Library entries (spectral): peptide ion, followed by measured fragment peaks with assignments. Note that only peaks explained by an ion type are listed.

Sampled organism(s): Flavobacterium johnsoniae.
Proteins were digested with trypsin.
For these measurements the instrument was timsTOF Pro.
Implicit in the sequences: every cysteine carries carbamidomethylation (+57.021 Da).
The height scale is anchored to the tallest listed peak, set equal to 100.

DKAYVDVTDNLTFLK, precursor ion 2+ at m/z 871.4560
297.16,4 = b3-H2O / 315.17,4 = b3 / 450.24,3 = a4 / 478.23,5 = b4 / 549.31,6 = a5
577.29,5 = b5 / 692.33,7 = b6 / 735.45,2 = y6 / 813.95,2 = y14++ / 951.52,9 = y8
1165.61,2 = y10 / 1264.67,5 = y11 / 1741.90,100 = prec
Estimated probability: 0.99

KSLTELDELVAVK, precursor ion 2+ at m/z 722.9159
216.13,3 = b2 / 246.18,3 = y2 / 458.74,6 = b8++ / 541.30,3 = b5-H2O / 542.28,2 = b5-NH3
559.31,3 = b5 / 591.32,3 = b11-H2O++ / 658.41,3 = y6 / 672.39,2 = b6 / 714.41,2 = prec-NH3++
916.46,3 = b8 / 1029.54,4 = b9 / 1116.61,4 = y10 / 1229.70,3 = y11 / 1444.83,100 = prec
Estimated probability: 0.99